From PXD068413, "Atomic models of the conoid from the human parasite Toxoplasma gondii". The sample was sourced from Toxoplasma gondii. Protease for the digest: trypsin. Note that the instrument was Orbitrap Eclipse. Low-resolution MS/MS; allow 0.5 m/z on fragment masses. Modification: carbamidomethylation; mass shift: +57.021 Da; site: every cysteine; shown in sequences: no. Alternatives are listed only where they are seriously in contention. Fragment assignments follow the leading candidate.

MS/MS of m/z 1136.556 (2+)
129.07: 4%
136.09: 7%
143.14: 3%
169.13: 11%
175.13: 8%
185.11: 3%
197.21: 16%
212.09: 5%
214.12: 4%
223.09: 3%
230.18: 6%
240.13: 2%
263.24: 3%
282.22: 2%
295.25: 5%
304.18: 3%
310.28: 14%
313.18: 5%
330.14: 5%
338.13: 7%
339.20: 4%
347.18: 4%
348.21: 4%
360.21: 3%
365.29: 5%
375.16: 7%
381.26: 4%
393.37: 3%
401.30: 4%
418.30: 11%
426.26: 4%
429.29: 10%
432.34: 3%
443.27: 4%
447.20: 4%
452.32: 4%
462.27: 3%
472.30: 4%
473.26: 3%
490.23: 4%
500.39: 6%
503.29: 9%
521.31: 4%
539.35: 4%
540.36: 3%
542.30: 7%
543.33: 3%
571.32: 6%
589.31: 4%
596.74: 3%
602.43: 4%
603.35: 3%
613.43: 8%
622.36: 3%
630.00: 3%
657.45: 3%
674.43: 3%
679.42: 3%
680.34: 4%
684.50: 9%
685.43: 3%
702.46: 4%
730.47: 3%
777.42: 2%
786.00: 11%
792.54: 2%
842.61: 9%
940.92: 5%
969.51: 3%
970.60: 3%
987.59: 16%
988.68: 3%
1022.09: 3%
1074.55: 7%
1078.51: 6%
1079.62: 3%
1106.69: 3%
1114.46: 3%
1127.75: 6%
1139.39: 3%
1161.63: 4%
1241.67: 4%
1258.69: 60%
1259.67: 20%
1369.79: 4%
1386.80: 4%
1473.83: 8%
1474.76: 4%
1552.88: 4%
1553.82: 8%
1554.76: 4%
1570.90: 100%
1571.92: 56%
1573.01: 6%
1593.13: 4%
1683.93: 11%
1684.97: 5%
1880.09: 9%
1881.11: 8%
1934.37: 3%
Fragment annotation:
175.13 y1
304.18 y2
432.34 y3
503.29 y4
602.43 y5
730.47 y6
987.59 y8
1074.55 y9
1161.63 y10
1258.69 y11
630.00 y11(2+)
1386.80 y12
1473.83 y13
1570.90 y14
786.00 y14(2+)
1683.93 y15
842.61 y15(2+)
1880.09 y17
143.14 b2
230.18 b3
393.37 b4
490.23 b5
589.31 b6
702.46 b7
969.51 y8-18
1241.67 y11-17
1369.79 y12-17
1552.88 y14-18
1553.82 y14-17
212.09 b3-18
375.16 b4-18
472.30 b5-18
571.32 b6-18
684.50 b7-18
365.29 a4
462.27 a5
674.43 a7
1127.75 precursor-18(2+)
136.09 Imm-Y
685.43 b7-18 13C
988.68 y8 13C
1259.67 y11 13C
1474.76 y13 13C
1554.76 y14-17 13C
1571.92 y14 13C
1684.97 y15 13C
1881.11 y17 13C
Match: AASYPVLPSQPSSPCQVAQER, 0.99
PTMs: only the fixed ones; Intensity explained: 66%; Backbone bonds with an ion: 18 of 20; Protein match: Adaptin c-terminal domain-containing protein (TGME49_272600, S8F1V8); Precursor neutral mass: 2271.097 Da